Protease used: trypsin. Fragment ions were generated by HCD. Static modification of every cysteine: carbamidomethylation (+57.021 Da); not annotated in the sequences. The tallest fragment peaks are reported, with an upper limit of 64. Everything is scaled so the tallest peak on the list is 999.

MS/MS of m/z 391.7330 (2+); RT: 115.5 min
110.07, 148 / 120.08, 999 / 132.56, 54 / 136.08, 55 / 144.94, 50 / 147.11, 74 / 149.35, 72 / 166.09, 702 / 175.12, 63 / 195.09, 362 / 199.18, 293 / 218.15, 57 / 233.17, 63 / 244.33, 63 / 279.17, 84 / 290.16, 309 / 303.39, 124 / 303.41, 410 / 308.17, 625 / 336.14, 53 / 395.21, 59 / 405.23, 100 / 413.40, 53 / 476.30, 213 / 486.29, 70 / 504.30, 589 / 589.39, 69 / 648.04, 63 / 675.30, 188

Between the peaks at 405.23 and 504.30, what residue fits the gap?
The gap equals 99.07 and corresponds to valine (V), which has a residue mass of 99.07.

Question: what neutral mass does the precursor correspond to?
The calculation (m/z − 1.00728) × 2 returns 781.451 Da.

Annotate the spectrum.
110.07: H immonium, 120.08: F immonium, 166.09: y1, 195.09: b2, 279.17: y2, 290.16: b3-H2O, 308.17: b3, 405.23: b4, 476.30: a5, 486.29: b5-H2O, 504.30: b5

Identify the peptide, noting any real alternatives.
HGLPVIF
Conf.: almost certain, 98%

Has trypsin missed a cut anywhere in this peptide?
None present.

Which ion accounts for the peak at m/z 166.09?
Peak m/z 166.09 -> y1: the last residue (F), charge 1+.

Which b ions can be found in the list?
b2, b3, b4 and b5.